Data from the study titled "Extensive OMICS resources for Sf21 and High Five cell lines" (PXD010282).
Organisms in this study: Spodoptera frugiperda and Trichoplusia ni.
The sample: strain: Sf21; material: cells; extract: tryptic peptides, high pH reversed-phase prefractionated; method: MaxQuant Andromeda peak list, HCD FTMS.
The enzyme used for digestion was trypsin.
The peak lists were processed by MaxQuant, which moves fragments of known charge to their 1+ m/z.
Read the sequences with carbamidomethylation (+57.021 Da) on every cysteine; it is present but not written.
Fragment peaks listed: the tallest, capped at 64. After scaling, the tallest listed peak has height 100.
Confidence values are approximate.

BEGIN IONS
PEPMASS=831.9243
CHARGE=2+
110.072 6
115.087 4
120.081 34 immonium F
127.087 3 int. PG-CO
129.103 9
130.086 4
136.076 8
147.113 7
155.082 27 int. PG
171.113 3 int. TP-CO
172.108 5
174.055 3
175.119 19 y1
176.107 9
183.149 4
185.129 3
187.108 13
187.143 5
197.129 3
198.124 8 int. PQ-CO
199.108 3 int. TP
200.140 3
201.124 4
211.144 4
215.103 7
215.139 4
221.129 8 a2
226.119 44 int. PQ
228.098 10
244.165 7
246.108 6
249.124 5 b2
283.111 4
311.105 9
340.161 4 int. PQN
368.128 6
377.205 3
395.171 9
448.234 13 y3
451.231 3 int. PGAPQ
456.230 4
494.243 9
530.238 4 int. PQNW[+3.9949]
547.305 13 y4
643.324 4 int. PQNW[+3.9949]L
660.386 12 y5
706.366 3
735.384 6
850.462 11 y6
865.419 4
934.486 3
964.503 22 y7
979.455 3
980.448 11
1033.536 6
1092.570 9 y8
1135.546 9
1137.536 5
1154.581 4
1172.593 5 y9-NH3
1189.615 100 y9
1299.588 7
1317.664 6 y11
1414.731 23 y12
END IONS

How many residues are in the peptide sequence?
14 residues long.

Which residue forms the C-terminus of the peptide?
Residue: arginine (R).

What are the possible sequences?
FTPGAPQNW[+3.9949]LVCIR 0.90

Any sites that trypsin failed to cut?
It has none.

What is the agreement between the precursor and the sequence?
Theory gives m/z 831.9247; the error is then -0.5 ppm.

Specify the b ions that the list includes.
b2.

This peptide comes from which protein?
NHL repeat-containing protein 2 (LOC118273320, A0A9R0DAD6, Spodoptera frugiperda), residues 649 to 662; number of other genes with the same peptide: 1.